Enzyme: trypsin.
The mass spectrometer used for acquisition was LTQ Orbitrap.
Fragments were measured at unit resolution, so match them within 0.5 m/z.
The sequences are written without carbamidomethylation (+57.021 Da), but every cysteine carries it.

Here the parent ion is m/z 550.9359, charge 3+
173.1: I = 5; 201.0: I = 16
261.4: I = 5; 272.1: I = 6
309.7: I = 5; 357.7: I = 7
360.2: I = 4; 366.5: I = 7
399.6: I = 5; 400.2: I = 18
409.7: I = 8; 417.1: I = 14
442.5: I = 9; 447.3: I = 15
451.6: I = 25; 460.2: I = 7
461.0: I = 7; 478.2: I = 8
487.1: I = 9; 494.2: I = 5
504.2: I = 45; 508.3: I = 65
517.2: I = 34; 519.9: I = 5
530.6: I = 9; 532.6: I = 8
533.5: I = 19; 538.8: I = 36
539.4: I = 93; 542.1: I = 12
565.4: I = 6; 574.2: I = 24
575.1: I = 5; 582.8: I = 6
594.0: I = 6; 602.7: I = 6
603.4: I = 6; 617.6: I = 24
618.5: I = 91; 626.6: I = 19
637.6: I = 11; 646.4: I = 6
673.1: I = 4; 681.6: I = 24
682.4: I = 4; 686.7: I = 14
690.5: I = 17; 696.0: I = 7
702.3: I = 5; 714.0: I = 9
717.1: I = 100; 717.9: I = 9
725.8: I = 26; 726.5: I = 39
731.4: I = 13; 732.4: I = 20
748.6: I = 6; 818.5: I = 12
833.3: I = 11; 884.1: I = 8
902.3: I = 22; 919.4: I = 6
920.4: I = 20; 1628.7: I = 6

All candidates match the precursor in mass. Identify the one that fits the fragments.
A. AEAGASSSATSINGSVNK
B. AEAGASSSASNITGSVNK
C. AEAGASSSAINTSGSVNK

AEAGASSSATSINGSVNK (A). Totals of matched b and y ions: 25 for A, 19 for B and 17 for C.

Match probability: 99%
Marked peaks:
y2: 261.4
y3: 360.2
y4: 447.3
y5: 504.2
y6: 618.5
y6++: 309.7
y7: 731.4
y8: 818.5
y8++: 409.7
y9: 919.4
y9++: 460.2
y11++: 539.4
y12++: 582.8
y13++: 626.6
y15++: 690.5
y16++: 725.8
b2: 201.0
b3: 272.1
b5: 400.2
b9: 732.4
b10: 833.3
b10++: 417.1
b11: 920.4
b12++: 517.2
b14++: 602.7
b15++: 646.4
b16++: 696.0
y11-H2O++: 530.6
y15-H2O++: 681.6
y16-H2O++: 717.1
b9-H2O++: 357.7
b12-H2O++: 508.3
b13-H2O++: 565.4
b14-H2O++: 594.0
b15-H2O++: 637.6
a2: 173.1
b7 or b13++: 574.2